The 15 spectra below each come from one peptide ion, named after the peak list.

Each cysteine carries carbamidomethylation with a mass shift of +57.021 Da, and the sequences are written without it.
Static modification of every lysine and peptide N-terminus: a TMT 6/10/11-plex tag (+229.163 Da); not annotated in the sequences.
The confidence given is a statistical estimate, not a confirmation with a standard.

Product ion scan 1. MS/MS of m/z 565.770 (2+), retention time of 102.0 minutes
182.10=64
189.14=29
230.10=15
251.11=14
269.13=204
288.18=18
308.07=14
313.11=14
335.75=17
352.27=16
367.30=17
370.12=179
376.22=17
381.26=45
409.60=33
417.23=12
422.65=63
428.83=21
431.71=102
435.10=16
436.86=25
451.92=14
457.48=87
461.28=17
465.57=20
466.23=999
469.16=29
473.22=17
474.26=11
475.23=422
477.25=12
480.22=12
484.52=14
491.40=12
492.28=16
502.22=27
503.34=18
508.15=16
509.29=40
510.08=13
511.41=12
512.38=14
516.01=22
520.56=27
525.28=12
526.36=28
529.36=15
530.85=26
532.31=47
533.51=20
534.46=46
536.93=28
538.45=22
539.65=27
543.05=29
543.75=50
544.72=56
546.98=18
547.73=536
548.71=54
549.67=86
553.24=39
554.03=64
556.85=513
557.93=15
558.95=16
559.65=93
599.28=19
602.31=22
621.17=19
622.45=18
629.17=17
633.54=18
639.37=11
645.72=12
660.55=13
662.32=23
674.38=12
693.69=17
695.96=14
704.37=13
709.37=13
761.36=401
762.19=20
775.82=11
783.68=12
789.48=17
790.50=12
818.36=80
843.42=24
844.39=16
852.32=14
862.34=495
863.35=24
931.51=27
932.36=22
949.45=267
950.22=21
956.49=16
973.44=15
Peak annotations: 182.10 [y1] | 269.13 [y2] | 370.12 [y3] | 469.16 [y4] | 502.22 [b3] | 662.32 [b4] | 761.36 [b5] | 862.34 [b6] | 949.45 [b7] | 931.51 [b7-H2O] | 556.85 [precursor-H2O 2+] | 762.19 [b5 isotope] | 863.35 [b6 isotope]
Sequence: GTNCVTSY, high

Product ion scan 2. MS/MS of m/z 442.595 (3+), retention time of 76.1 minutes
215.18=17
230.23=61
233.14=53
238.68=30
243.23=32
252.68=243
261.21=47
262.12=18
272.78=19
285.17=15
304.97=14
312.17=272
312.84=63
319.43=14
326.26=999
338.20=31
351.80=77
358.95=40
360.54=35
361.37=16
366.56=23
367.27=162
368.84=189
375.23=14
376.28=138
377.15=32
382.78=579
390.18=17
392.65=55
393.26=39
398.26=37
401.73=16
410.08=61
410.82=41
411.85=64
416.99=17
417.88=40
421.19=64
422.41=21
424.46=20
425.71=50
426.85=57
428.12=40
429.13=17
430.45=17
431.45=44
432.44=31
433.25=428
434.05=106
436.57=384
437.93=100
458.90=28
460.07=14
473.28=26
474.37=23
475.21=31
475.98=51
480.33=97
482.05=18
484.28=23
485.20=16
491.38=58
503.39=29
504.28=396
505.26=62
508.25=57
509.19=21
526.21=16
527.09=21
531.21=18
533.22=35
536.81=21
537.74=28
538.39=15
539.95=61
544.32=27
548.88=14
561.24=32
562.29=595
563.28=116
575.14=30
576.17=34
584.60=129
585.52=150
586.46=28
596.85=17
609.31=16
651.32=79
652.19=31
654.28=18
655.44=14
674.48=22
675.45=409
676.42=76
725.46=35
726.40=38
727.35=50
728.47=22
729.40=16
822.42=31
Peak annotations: 376.28 [y1] | 433.25 [y2] | 562.29 [y3] | 675.45 [y4] | 822.42 [y5] | 480.33 [y6 2+] | 367.27 [b1] | 504.28 [b2] | 252.68 [b2 2+] | 651.32 [b3] | 326.26 [b3 2+] | 382.78 [b4 2+] | 544.32 [y3-H2O] | 436.57 [precursor-H2O 3+] | 377.15 [y1 isotope] | 505.26 [b2 isotope] | 563.28 [y3 isotope] | 652.19 [b3 isotope] | 676.42 [y4 isotope]
Sequence: HHFLEGK, high

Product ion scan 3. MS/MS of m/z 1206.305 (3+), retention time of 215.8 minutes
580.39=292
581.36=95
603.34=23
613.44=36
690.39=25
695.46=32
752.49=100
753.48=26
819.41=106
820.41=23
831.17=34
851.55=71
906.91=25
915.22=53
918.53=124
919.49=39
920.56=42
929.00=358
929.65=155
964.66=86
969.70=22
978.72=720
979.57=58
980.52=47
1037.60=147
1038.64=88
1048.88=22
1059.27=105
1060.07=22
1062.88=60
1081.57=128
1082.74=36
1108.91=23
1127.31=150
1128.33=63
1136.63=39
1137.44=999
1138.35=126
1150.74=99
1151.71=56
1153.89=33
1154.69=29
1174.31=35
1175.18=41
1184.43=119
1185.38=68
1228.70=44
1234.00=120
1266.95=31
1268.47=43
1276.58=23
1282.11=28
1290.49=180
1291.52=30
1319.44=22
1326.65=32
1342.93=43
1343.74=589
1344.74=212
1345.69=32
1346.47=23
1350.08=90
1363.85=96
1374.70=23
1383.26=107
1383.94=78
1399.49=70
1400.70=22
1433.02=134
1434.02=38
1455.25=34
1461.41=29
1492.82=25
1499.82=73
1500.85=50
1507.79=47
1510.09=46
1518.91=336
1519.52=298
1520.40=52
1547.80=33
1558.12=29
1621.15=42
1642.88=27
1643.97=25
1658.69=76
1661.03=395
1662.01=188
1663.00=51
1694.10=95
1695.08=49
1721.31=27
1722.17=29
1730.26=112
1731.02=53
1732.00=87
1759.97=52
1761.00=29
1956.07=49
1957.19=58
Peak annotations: 580.39 [y3] | 695.46 [y4] | 752.49 [y5] | 851.55 [y6] | 1037.60 [y8] | 1150.74 [y9] | 1363.85 [y11] | 1492.82 [y12] | 1661.03 [y14] | 831.17 [y14 2+] | 1759.97 [y15] | 1059.27 [y16 2+] | 1108.91 [y17 2+] | 1137.44 [y18 2+] | 1268.47 [y20 2+] | 1350.08 [y21 2+] | 1399.49 [y22 2+] | 1558.12 [y25 2+] | 603.34 [b4] | 690.39 [b5] | 819.41 [b6] | 918.53 [b7] | 1081.57 [b8] | 1228.70 [b9] | 1343.74 [b10] | 1499.82 [b12] | 929.00 [b13 2+] | 1956.07 [b14] | 978.72 [b14 2+] | 1127.31 [b17 2+] | 1184.43 [b18 2+] | 1234.00 [b19 2+] | 1290.49 [b20 2+] | 1383.26 [b22 2+] | 1433.02 [b23 2+] | 1461.41 [b24 2+] | 1518.91 [b25 2+] | 1642.88 [y14-H2O] | 1326.65 [b10-NH3] | 581.36 [y3 isotope] | 753.48 [y5 isotope] | 820.41 [b6 isotope] | 919.49 [b7 isotope] | 1038.64 [y8 isotope] | 1082.74 [b8 isotope] | 1151.71 [y9 isotope] | 1344.74 [b10 isotope] | 1500.85 [b12 isotope] | 1643.97 [y14-H2O isotope] | 1662.01 [y14 isotope] | 1761.00 [y15 isotope] | 1957.19 [b14 isotope]
Sequence: ASNTSEVYFDGVKVPAENVLGEVGDGFK selected as M+1, fairly high

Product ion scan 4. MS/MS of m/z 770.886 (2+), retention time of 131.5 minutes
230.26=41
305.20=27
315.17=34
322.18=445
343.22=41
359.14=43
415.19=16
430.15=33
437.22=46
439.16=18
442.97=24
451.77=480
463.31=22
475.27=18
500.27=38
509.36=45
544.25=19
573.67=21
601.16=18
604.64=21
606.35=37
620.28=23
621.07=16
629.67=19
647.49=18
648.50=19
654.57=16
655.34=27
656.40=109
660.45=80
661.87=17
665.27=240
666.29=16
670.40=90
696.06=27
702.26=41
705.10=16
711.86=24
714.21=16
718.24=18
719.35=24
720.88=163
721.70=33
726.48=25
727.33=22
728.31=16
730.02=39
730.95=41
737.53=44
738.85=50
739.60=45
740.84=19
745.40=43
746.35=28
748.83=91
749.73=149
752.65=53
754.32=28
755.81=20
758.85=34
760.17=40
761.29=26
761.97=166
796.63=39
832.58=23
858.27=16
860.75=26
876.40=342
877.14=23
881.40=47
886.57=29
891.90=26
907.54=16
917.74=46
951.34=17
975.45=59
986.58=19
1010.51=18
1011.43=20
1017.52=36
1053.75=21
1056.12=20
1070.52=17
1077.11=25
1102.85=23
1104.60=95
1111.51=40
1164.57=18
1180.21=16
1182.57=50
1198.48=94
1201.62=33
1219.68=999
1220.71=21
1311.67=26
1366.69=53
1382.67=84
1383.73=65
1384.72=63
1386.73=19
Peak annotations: 322.18 [y2] | 437.22 [y3] | 665.27 [y5] | 881.40 [y7] | 1111.51 [y9] | 1198.48 [y10] | 343.22 [b1] | 660.45 [b4] | 876.40 [b6] | 975.45 [b7] | 1104.60 [b8] | 1219.68 [b9] | 1366.69 [b10] | 305.20 [y2-NH3] | 1201.62 [b9-H2O] | 315.17 [a1] | 761.97 [precursor-H2O 2+] | 666.29 [y5 isotope] | 1220.71 [b9 isotope]
Sequence: LSTETDVEDFR, high

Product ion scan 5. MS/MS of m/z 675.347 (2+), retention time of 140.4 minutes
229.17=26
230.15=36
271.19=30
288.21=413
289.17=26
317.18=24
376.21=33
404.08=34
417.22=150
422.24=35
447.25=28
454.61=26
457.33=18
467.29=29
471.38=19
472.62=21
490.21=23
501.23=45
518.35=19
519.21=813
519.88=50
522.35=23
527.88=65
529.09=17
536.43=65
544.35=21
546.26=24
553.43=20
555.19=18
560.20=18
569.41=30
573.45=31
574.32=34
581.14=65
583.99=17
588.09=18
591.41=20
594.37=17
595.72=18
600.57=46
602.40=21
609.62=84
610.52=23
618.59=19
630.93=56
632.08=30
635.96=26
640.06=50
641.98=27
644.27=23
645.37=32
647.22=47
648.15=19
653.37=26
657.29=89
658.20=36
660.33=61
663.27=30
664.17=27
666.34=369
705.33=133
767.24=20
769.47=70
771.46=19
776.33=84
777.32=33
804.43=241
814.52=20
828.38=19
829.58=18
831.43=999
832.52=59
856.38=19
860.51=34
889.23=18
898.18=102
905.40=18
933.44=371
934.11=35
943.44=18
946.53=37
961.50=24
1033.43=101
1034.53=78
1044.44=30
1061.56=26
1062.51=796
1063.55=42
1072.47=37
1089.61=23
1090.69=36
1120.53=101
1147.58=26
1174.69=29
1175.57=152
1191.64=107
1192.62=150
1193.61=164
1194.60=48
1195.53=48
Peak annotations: 288.21 [y2] | 417.22 [y3] | 546.26 [y4] | 645.37 [y5] | 831.43 [y6] | 946.53 [y7] | 1033.43 [y8] | 317.18 [b1] | 519.21 [b3] | 705.33 [b4] | 804.43 [b5] | 933.44 [b6] | 1062.51 [b7] | 1175.57 [b8] | 271.19 [y2-NH3] | 501.23 [b3-H2O] | 1044.44 [b7-H2O] | 376.21 [a2] | 776.33 [a5] | 1147.58 [a8] | 666.34 [precursor-H2O 2+] | 832.52 [y6 isotope] | 1063.55 [b7 isotope]
Sequence: SSDWVEELR, high

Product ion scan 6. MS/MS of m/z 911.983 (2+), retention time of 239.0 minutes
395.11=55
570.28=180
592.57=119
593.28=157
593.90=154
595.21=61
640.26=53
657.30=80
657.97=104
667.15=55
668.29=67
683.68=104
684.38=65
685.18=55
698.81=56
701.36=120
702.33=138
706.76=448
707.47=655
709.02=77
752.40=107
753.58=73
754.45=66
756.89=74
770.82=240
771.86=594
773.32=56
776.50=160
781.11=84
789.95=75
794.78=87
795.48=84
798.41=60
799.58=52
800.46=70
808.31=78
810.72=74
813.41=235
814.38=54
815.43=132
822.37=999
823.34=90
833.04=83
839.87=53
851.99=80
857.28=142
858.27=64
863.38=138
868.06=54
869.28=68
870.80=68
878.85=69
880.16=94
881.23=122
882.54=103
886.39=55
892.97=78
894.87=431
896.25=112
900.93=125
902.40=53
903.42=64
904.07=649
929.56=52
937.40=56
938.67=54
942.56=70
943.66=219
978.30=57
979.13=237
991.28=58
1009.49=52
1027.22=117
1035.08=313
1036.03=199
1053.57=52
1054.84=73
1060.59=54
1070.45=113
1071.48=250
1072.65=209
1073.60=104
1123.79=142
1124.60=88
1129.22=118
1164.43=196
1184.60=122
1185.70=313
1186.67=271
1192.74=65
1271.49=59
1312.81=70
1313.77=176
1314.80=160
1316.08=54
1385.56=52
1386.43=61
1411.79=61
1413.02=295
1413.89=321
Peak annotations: 752.40 [y6] | 881.23 [y7] | 1009.49 [y8] | 701.36 [b5] | 942.56 [b7] | 1071.48 [b8] | 1184.60 [b9] | 1312.81 [b10] | 1411.79 [b11] | 863.38 [y7-H2O] | 570.28 [b4-H2O] | 1053.57 [b8-H2O] | 1072.65 [b8 isotope]
Sequence: EAASILQELQVETY, fairly high

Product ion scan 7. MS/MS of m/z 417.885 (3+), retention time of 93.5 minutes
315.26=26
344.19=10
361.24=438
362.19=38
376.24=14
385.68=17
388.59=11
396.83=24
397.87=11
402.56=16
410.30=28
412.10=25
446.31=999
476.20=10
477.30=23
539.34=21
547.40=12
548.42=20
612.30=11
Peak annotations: 361.24 [y2] | 315.26 [b3 2+] | 446.31 [b5 2+] | 539.34 [b6 2+] | 412.10 [precursor-H2O 3+] | 362.19 [y2 isotope]
Sequence: RNEFDWR, high

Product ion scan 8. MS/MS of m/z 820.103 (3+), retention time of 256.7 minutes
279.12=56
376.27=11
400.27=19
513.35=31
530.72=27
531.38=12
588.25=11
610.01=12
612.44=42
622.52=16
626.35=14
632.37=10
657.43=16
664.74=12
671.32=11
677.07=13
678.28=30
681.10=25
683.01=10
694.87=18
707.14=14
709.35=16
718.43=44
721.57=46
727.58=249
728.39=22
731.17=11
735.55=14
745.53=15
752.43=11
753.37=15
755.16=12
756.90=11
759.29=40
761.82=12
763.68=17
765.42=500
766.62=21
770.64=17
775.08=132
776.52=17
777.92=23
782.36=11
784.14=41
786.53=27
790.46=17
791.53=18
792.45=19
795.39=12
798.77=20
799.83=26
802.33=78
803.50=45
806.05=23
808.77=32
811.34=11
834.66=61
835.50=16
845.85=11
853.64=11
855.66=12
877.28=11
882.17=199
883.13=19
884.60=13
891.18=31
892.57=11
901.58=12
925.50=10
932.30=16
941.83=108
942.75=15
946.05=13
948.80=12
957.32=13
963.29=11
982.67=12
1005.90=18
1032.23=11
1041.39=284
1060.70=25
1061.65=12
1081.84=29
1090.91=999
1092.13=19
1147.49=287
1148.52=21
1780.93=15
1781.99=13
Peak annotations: 279.12 [y2] | 678.28 [y6] | 1060.70 [b7] | 612.44 [b8 2+] | 727.58 [b10 2+] | 784.14 [b11 2+] | 834.66 [b12 2+] | 891.18 [b13 2+] | 941.83 [b14 2+] | 1041.39 [b16 2+] | 1090.91 [b17 2+] | 1147.49 [b18 2+] | 765.42 [b18 3+] | 718.43 [b10-H2O 2+] | 775.08 [b11-H2O 2+] | 882.17 [b13-H2O 2+] | 1081.84 [b17-H2O 2+] | 1061.65 [b7 isotope]
Sequence: LDTLCDLYETLTITQAVIF, fairly high

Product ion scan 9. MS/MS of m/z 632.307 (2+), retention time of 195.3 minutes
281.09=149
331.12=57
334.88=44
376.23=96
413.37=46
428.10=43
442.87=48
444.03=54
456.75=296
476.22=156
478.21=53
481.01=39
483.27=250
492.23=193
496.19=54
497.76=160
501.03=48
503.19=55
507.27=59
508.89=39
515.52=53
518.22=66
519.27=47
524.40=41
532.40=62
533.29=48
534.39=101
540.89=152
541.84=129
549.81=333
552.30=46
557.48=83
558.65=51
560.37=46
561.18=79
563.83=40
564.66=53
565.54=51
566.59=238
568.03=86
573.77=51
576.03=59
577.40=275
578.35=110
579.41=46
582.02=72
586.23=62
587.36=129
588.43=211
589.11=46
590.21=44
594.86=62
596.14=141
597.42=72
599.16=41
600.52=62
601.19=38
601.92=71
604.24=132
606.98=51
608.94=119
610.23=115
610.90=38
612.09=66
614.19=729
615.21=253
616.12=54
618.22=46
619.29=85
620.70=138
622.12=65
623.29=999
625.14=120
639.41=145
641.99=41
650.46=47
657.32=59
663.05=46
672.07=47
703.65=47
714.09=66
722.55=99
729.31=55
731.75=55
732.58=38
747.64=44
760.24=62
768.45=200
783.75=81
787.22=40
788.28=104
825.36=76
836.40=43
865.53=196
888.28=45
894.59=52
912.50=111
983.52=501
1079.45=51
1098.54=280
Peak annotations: 281.09 [y2] | 496.19 [y5] | 625.14 [y6] | 788.28 [y7] | 476.22 [b2] | 639.41 [b3] | 768.45 [b4] | 825.36 [b5] | 912.50 [b6] | 983.52 [b7] | 1098.54 [b8] | 478.21 [y5-H2O] | 623.29 [precursor-H2O 2+]
Sequence: FVYEGSADF, high

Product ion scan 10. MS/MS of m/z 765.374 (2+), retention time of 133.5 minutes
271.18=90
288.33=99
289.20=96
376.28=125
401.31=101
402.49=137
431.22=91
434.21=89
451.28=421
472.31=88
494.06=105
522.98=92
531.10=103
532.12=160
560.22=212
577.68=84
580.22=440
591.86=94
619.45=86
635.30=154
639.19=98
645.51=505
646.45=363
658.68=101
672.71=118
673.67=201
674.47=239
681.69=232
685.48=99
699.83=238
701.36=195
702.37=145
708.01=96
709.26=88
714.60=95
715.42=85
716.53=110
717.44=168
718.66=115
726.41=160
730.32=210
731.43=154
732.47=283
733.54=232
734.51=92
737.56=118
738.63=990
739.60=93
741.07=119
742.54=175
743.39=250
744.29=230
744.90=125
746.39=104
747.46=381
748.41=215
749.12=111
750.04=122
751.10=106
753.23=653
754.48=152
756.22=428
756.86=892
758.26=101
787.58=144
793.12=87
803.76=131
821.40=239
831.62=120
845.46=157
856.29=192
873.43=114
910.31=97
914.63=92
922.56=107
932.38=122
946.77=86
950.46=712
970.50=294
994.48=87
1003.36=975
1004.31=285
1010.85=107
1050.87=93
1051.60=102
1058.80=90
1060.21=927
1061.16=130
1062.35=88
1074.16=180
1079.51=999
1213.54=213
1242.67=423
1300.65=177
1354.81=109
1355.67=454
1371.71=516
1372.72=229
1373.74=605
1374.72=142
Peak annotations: 288.33 [y2] | 451.28 [y3] | 580.22 [y4] | 970.50 [y7] | 1213.54 [y9] | 431.22 [b2] | 560.22 [b3] | 674.47 [b4] | 821.40 [b5] | 950.46 [b6] | 1079.51 [b7] | 1242.67 [b8] | 1355.67 [b9] | 271.18 [y2-NH3] | 756.86 [precursor-H2O 2+]
Sequence: SNENFEEYLR, high

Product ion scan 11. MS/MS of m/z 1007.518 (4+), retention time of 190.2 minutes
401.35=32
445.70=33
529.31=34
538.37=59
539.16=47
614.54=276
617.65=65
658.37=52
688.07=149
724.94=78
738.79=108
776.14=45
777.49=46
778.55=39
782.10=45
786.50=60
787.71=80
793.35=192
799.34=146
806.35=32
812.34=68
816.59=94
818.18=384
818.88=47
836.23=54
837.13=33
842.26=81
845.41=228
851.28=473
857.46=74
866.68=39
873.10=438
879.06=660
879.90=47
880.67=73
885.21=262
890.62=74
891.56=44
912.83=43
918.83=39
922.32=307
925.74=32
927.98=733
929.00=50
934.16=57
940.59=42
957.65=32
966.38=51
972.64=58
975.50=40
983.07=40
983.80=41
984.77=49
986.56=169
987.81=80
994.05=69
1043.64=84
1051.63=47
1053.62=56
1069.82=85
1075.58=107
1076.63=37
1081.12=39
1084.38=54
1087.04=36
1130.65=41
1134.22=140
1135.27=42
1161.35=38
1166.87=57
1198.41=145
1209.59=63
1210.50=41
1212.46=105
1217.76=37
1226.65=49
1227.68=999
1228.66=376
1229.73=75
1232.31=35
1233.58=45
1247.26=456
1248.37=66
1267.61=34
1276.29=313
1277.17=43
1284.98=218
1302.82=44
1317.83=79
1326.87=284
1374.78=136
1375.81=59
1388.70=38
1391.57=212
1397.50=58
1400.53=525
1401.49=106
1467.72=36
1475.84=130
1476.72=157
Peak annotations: 401.35 [y3] | 529.31 [y4] | 658.37 [y5] | 786.50 [y6] | 857.46 [y7] | 986.56 [y8] | 1043.64 [y9] | 1130.65 [y10] | 1227.68 [y11] | 614.54 [y11 2+] | 1374.78 [y12] | 688.07 [y12 2+] | 1475.84 [y13] | 738.79 [y13 2+] | 816.59 [y15 2+] | 880.67 [y16 2+] | 1232.31 [y20 2+] | 777.49 [b5] | 890.62 [b6] | 1075.58 [b8] | 1069.82 [b16 2+] | 1134.22 [b17 2+] | 1198.41 [b18 2+] | 1276.29 [b20 2+] | 1326.87 [b21 2+] | 1400.53 [b22 2+] | 891.56 [b6 isotope] | 1076.63 [b8 isotope] | 1228.66 [y11 isotope] | 1375.81 [y12 isotope]
Sequence: VYATILNAGTNTDGCKEQGVTFPSGEAQEQLIR selected as M+1, fairly high

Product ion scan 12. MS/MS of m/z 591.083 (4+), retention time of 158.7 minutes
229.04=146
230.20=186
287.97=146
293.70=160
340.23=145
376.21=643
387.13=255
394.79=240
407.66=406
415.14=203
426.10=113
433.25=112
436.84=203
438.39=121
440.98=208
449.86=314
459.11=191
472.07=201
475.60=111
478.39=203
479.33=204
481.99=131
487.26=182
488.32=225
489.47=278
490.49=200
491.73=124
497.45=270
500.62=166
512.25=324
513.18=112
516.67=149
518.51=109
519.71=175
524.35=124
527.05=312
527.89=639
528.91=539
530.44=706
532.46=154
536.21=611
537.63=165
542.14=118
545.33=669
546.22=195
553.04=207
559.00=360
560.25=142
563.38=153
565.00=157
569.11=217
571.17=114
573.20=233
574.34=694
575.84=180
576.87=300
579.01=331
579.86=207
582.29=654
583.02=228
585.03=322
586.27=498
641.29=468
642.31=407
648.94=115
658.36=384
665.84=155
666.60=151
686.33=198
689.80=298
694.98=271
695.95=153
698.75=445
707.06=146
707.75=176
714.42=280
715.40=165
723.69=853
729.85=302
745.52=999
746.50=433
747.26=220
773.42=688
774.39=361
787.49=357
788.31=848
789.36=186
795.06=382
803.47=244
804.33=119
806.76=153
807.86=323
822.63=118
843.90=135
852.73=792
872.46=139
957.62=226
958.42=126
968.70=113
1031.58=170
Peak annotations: 512.25 [y4] | 641.29 [y5] | 788.31 [y6] | 694.98 [y9 2+] | 745.52 [y10 2+] | 795.06 [y11 2+] | 530.44 [y11 3+] | 852.73 [y12 2+] | 545.33 [b3] | 658.36 [b4] | 773.42 [b5] | 872.46 [b6] | 665.84 [b8 2+] | 723.69 [b9 2+] | 787.49 [b10 2+] | 513.18 [y4 isotope] | 546.22 [b3 isotope] | 774.39 [b5 isotope] | 789.36 [y6 isotope]
Sequence: TTLIDVTKDQFESHLR, high

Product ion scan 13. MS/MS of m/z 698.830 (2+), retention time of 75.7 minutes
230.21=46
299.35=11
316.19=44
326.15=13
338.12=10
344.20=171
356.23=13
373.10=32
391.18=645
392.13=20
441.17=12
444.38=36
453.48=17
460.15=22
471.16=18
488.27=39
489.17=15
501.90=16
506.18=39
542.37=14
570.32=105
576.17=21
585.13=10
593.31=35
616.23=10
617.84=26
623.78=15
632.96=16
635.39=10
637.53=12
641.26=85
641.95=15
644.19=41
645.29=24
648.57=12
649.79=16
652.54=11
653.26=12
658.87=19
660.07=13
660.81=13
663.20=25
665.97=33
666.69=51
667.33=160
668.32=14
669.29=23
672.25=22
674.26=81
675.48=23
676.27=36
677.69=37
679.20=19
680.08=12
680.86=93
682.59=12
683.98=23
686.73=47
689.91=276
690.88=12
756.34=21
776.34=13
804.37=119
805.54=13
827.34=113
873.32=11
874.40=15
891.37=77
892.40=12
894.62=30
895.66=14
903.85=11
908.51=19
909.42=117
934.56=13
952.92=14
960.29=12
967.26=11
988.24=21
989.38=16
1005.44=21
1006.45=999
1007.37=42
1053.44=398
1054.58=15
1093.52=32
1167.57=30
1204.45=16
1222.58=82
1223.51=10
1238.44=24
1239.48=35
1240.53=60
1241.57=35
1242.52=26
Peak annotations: 391.18 [y3] | 506.18 [y4] | 593.31 [y5] | 756.34 [y6] | 827.34 [y7] | 1053.44 [y9] | 344.20 [b1] | 570.32 [b3] | 641.26 [b4] | 804.37 [b5] | 891.37 [b6] | 1006.45 [b7] | 1093.52 [b8] | 1222.58 [b9] | 373.10 [y3-H2O] | 488.27 [y4-H2O] | 576.17 [y5-NH3] | 316.19 [a1] | 689.91 [precursor-H2O 2+] | 392.13 [y3 isotope] | 805.54 [b5 isotope] | 892.40 [b6 isotope] | 1007.37 [b7 isotope] | 1054.58 [y9 isotope] | 1223.51 [b9 isotope]
Sequence: NPEAYSN(deam)SER, high

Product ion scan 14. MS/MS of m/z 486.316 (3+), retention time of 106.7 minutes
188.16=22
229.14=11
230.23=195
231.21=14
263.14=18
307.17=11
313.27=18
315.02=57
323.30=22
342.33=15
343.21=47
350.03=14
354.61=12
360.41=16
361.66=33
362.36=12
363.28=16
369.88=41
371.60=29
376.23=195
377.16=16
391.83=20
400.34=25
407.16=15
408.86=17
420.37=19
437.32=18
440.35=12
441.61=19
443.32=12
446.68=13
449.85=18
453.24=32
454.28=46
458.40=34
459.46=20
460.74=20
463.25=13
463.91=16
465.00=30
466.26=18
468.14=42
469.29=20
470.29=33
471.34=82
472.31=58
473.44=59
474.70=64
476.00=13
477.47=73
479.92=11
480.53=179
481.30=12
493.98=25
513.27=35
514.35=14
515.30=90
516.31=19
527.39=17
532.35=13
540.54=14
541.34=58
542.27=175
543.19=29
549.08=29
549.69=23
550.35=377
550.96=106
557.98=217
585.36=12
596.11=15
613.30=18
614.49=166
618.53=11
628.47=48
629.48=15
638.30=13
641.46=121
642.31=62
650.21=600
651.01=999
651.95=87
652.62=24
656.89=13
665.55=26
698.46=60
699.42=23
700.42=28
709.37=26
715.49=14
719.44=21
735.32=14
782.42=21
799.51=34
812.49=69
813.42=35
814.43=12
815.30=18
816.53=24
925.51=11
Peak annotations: 376.23 [y1] | 816.53 [y5] | 458.40 [y6 2+] | 493.98 [y7 2+] | 557.98 [y8 2+] | 343.21 [b1] | 471.34 [b2] | 542.27 [b3] | 641.46 [b4] | 698.46 [b5] | 812.49 [b6] | 541.34 [b8 2+] | 515.30 [y2-NH3] | 628.47 [y3-NH3] | 799.51 [y5-NH3] | 480.53 [precursor-H2O 3+] | 377.16 [y1 isotope] | 516.31 [y2-NH3 isotope] | 543.19 [b3 isotope] | 629.48 [y3-NH3 isotope] | 642.31 [b4 isotope] | 699.42 [b5 isotope] | 813.42 [b6 isotope]
Sequence: LQAVGNIRK, high

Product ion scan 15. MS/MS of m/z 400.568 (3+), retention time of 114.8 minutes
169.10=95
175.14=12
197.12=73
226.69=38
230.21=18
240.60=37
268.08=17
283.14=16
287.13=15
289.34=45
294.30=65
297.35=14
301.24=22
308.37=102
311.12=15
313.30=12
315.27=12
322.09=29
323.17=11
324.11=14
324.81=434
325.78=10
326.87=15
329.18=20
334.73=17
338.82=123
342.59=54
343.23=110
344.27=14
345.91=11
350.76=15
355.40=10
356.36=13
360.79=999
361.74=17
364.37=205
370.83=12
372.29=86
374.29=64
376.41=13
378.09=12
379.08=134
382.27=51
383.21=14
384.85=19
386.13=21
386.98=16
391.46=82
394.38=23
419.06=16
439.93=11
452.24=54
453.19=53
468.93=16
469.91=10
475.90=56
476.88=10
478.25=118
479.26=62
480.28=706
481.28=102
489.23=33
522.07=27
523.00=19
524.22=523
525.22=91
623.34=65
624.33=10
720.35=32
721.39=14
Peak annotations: 322.09 [y2] | 524.22 [y4] | 623.34 [y5] | 720.35 [y6] | 360.79 [y6 2+] | 343.23 [b1] | 480.28 [b2] | 240.60 [b2 2+] | 289.34 [b3 2+] | 338.82 [b4 2+] | 374.29 [b5 2+] | 452.24 [a2] | 481.28 [b2 isotope] | 525.22 [y4 isotope] | 624.33 [y5 isotope] | 721.39 [y6 isotope]
Sequence: LHPVAMFR, high

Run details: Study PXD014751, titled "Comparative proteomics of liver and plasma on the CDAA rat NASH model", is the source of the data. This sample is of Rattus norvegicus origin. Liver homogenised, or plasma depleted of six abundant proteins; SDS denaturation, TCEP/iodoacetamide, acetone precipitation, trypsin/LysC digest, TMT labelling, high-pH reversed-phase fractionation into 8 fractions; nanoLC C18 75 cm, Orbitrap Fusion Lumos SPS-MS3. Conditions of this sample: strain: Han Wistar (RjHan:WI); time: 12 weeks on diet; diet: CDAA and CSAA animals mixed in one TMT plex. Digested with trypsin. How were the spectra acquired? On Orbitrap Fusion Lumos, using CID. Fragment m/z values are accurate only to about 0.5.